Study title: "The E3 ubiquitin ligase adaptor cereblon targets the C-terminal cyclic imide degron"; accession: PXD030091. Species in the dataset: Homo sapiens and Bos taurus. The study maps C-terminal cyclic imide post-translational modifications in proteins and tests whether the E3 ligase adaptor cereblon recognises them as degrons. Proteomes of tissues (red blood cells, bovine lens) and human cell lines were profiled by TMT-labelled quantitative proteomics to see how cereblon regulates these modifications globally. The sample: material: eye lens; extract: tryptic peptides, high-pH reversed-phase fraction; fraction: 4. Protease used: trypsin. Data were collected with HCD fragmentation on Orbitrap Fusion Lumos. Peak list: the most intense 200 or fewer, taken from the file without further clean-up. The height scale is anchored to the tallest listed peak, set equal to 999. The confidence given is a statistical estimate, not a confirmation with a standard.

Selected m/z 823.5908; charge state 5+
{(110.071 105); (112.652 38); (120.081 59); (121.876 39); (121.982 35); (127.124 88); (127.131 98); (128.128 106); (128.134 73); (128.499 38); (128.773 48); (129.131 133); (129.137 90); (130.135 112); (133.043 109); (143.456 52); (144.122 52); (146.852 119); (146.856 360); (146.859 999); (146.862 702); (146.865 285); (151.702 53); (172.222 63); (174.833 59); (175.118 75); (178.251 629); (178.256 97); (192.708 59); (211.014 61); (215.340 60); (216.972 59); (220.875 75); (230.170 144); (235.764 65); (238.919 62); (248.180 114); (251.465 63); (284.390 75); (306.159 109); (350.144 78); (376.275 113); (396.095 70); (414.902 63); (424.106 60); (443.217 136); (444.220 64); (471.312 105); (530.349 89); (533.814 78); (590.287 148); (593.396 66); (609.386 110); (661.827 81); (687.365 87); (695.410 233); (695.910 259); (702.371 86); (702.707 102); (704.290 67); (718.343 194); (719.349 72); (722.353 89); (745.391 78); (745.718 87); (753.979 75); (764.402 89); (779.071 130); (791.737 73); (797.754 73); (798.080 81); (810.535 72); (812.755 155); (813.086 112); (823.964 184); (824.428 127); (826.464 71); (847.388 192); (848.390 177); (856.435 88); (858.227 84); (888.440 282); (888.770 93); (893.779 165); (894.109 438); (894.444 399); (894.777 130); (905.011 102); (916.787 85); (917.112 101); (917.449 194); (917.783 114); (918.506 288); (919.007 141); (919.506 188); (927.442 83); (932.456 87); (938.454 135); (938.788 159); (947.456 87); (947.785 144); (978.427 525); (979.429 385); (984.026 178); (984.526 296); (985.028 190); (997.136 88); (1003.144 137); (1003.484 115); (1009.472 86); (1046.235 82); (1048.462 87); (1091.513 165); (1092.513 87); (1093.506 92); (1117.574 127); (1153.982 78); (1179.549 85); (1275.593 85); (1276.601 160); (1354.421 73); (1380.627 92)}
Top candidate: [TMT6plex]-LQIFEK[TMT6plex]GDFNGQMHETTEDC[Carbamidomethyl]PSIMEQFHMR (firm)
Chemical formula: C172[13C]8H275N45[15N]2O55S4
Calculated monoisotopic mass: 4112.9259 Da
Precursor mass error: -2.0 ppm
Bond coverage: 15 of 29
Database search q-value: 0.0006
Source protein: Gamma-crystallin S (CRYGS, P06504)
Position in protein: 96-125
Protein's organism: Bos taurus
Observed mass: 4112.918 Da
Stretches of unproven order: L1-Q2, I3-K6, G7-D8, F9-Q12, H14-D19, P21-S22
Explained peaks: 978.427 is y7; 894.109 is b19+++ iso1; 894.444 is b19+++ iso2; 979.429 is y7 iso1; 984.526 is b13++ iso1; 918.506 is b12++; 695.910 is b8++ iso1; 695.410 is b8++; 718.343 is y5; 847.388 is y6; 985.028 is b13++ iso2; 919.506 is b12++ iso2; 984.026 is b13++; 848.390 is y6 iso1; 893.779 is b19+++; 1091.513 is y8; 590.287 is y4; 230.170 is whole tag; 919.007 is b12++ iso1; 443.217 is y3; 129.131 is tag reporter; 894.777 is b19+++ iso3; 130.135 is tag reporter; 609.386 is b6++; 133.043 is imm. C(cam); 306.159 is y2; 128.128 is tag reporter; 471.312 is b2; 110.071 is imm. H; 127.131 is tag reporter; 1093.506 is y8 iso2; 129.137 is tag reporter; 127.124 is tag reporter; 1092.513 is y8 iso1; 1275.593 is y10; 175.118 is y1; 128.134 is tag reporter; 719.349 is y5 iso1; 444.220 is y3 iso1; 120.081 is imm. F